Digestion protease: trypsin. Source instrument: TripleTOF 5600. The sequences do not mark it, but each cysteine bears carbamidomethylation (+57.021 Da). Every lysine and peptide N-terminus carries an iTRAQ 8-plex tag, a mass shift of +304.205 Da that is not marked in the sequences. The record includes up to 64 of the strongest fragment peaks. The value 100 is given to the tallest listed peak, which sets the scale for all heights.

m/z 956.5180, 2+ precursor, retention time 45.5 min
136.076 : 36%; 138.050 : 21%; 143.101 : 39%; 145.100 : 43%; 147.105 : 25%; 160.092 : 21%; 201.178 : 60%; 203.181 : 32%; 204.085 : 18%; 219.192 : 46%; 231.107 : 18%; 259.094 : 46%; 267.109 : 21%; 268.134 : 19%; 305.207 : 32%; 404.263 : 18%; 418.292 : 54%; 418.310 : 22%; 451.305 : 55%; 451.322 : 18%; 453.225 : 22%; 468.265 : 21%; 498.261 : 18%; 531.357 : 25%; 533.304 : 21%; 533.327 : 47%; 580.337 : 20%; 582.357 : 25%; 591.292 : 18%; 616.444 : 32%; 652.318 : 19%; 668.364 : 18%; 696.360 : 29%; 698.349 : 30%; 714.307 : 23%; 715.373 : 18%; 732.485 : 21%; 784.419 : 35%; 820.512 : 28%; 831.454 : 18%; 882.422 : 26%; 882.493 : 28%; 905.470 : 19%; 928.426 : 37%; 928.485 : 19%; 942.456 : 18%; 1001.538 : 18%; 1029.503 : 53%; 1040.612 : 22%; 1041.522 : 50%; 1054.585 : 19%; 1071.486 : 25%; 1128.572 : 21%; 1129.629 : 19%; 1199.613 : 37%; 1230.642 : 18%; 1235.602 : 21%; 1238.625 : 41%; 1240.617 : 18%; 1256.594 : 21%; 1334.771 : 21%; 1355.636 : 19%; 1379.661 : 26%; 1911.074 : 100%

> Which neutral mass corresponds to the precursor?
Neutral mass = 2 × (m/z − 1.00728) = 1911.021 Da.

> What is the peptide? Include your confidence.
{"IDYGEFVAMMK": "99%"}

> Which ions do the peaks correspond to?
b1 = 418.292; b6 = 1029.503; b2 = 533.327; b8 = 1199.613; imm(Y) = 136.076; y4 = 784.419; y3-NH3 = 696.360; y9 = 1379.661; y2 = 582.357; b7 = 1128.572; y1 = 451.322